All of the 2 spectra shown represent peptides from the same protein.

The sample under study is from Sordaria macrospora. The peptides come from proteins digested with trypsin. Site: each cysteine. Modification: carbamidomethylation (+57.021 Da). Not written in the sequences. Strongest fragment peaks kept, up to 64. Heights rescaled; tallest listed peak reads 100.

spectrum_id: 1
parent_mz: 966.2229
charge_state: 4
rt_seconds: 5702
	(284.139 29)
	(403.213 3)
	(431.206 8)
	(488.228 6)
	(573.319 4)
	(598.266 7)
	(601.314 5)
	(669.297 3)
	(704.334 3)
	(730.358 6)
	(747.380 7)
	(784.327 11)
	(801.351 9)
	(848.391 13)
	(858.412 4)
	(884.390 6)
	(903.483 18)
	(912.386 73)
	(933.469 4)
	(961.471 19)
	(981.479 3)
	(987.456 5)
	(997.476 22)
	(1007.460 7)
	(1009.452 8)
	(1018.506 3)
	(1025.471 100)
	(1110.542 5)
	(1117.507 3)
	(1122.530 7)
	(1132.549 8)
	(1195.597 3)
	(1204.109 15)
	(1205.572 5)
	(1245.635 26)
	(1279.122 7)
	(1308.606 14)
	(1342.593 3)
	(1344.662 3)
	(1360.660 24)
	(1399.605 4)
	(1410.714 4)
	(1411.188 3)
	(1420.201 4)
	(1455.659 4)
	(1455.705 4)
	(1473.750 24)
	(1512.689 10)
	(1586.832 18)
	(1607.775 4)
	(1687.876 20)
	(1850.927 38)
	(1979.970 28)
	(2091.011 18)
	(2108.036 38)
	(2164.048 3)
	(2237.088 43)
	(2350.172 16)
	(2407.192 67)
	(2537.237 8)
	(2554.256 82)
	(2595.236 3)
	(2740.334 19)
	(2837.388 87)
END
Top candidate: LM[Oxidation]EAHADQIPWFGLEQEYTLLDLNDRPYGWPK
Match probability: 99%
Annotation: 284.139 (int. PW), 431.206 (int. PWF), 488.228 (int. PWFG), 598.266 (b5), 601.314 (int. PWFGL), 669.297 (b6), 730.358 (y6-17), 747.380 (y6), 784.327 (b7), 848.391 (b8-64), 884.390 (a8), 903.483 (y7), 912.386 (b8), 961.471 (b9-64), 981.479 (y16-18^2), 997.476 (a9), 1007.460 (b9-18), 1018.506 (y8), 1025.471 (b9), 1110.542 (y18-17^2), 1122.530 (b10), 1132.549 (y9), 1195.597 (y20-17^2), 1204.109 (y20^2), 1245.635 (y10), 1308.606 (b11), 1360.660 (y11), 1455.659 (b12), 1473.750 (y12), 1512.689 (b13), 1586.832 (y13), 1607.775 (b14-18), 1687.876 (y14), 1850.927 (y15), 1979.970 (y16), 2091.011 (y17-17), 2108.036 (y17), 2237.088 (y18), 2350.172 (y19), 2407.192 (y20), 2537.237 (y21-17), 2554.256 (y21), 2740.334 (y22), 2837.388 (y23)

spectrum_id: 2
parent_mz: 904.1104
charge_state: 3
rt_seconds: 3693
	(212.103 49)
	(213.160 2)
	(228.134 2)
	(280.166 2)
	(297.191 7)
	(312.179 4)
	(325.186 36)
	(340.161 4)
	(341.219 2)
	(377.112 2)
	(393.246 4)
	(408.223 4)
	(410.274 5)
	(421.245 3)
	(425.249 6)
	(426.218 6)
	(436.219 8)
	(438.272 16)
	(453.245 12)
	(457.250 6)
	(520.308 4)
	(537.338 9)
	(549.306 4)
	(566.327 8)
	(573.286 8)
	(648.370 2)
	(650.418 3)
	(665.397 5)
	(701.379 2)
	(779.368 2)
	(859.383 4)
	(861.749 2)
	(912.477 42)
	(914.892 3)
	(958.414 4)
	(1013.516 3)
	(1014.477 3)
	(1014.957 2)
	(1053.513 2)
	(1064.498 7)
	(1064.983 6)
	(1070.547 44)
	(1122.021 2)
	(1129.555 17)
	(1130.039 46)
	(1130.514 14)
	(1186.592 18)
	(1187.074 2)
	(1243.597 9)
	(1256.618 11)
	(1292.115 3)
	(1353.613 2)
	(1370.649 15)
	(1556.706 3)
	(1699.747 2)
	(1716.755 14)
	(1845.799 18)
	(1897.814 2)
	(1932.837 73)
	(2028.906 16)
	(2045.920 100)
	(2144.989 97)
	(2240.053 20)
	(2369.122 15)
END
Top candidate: GAPNILVLSECWNADGTPNKFNHR
Match probability: 99%
Annotation: 212.103 (int. PN), 213.160 (int. LV), 228.134 (int. NI), 312.179 (y2), 325.186 (int. PNI), 340.161 (b4), 341.219 (int. NIL), 377.112 (int. SEC), 408.223 (y6^2), 425.249 (a5), 426.218 (y3), 436.219 (b5-17), 438.272 (int. PNIL), 453.245 (b5), 537.338 (int. PNILV), 549.306 (b6-17), 566.327 (b6), 573.286 (y4), 648.370 (b7-17), 650.418 (int. PNILVL), 665.397 (b7), 701.379 (y5), 912.477 (y7), 914.892 (y15-17^2), 958.414 (y16-17^2), 1013.516 (y8), 1014.957 (y17-17^2), 1053.513 (y9-17), 1064.498 (y18-17^2), 1070.547 (y9), 1129.555 (y19^2), 1256.618 (y11), 1353.613 (y12-17), 1370.649 (y12), 1556.706 (y13), 1699.747 (y14-17), 1716.755 (y14), 1845.799 (y15), 1932.837 (y16), 2028.906 (y17-17), 2045.920 (y17), 2144.989 (y18), 2240.053 (y19-18)

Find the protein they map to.
Glutamine synthetase (SMACR_06609, A0A8S8ZPY6).

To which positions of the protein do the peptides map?
GAPNILVLSECWNADGTPNKFNHR (92-115), LMEAHADQIPWFGLEQEYTLLDLNDRPYGWPK (121-152).

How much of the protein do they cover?
covered=56; length=362 residues; coverage=15%